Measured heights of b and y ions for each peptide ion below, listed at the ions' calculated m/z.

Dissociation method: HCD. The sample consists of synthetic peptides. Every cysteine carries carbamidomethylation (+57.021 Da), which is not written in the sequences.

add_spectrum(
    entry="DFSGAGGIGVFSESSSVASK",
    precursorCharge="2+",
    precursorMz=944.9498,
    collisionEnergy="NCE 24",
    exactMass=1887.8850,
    mz=[147.113, 234.145, 263.103, 305.182, 350.135, 404.250, 407.156, 478.193, 491.282, 535.215, 592.236, 665.346, 705.320, 762.342, 770.386, 794.389, 813.902, 861.410, 881.421, 1008.479, 1028.490, 1127.558, 1184.579, 1297.663, 1354.685, 1411.706],
    h=[740, 798, 602, 2216, 745, 813, 562, 1426, 516, 805, 2416, 1428, 2568, 482, 857, 894, 1868, 1785, 3662, 815, 6543, 1542, 10000, 1293, 807, 4102],
    ion=["y1", "y2", "b2", "y3", "b3", "y4", "b4", "b5", "y5", "b6", "b7", "y7", "b8", "b9", "y17(2+)", "y8", "y18(2+)", "b10", "y9", "b11", "y10", "y11", "y12", "y13", "y14", "y15"]
)

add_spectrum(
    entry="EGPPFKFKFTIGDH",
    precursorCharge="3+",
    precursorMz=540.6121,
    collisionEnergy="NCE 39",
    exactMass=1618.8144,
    mz=[156.077, 187.071, 221.108, 271.104, 284.124, 328.125, 409.214, 441.209, 482.748, 528.245, 542.257, 546.795, 620.330, 668.856, 689.325, 717.382, 803.409, 817.420, 964.489, 1092.584, 1239.652, 1336.705],
    h=[10000, 605, 50, 2109, 136, 5483, 171, 2961, 80, 123, 2993, 595, 487, 1052, 1747, 166, 156, 657, 952, 377, 111, 66],
    ion=["y1", "b2", "y4(2+)", "y2", "b3", "y3", "y7(2+)", "y4", "y8(2+)", "b5", "y5", "y9(2+)", "y10(2+)", "y11(2+)", "y6", "y12(2+)", "b7", "y7", "y8", "y9", "y10", "y11"]
)

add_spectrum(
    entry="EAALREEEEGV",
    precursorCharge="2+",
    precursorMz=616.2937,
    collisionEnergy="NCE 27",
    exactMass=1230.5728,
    mz=[118.086, 175.108, 201.087, 272.124, 304.150, 385.208, 400.201, 433.193, 464.722, 480.735, 516.254, 529.243, 541.309, 551.772, 557.754, 562.235, 670.352, 691.278, 799.394, 847.379, 928.437, 960.463, 1031.500, 1057.480, 1102.537, 1114.501],
    h=[3242, 10000, 1918, 1122, 1301, 162, 62, 521, 417, 38, 222, 983, 827, 50, 1283, 96, 547, 162, 1958, 1891, 4321, 1542, 2910, 6504, 227, 3025],
    ion=["y1", "y2", "b2", "b3", "y3", "b4", "b7(2+)", "y4", "b8(2+)", "y8(2+)", "y9(2+)", "b9(2+)", "b5", "y10(2+)", "b10(2+)", "y5", "b6", "y6", "b7", "y7", "b8", "y8", "y9", "b9", "y10", "b10"]
)

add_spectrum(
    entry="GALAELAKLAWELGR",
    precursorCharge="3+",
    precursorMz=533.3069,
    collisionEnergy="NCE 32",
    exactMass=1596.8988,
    mz=[129.066, 175.119, 232.140, 242.150, 345.224, 474.267, 486.785, 522.303, 578.846, 643.367, 660.346, 678.885, 731.383, 735.427, 844.468, 938.567, 972.562, 1043.600],
    h=[845, 909, 632, 3682, 1946, 2306, 1504, 2463, 2839, 5249, 4551, 10000, 4990, 2898, 4888, 767, 1120, 1368],
    ion=["b2", "y1", "y2", "b3", "y3", "y4", "y8(2+)", "y9(2+)", "y10(2+)", "y11(2+)", "y5", "y12(2+)", "y6", "y13(2+)", "y7", "b10", "y8", "y9"]
)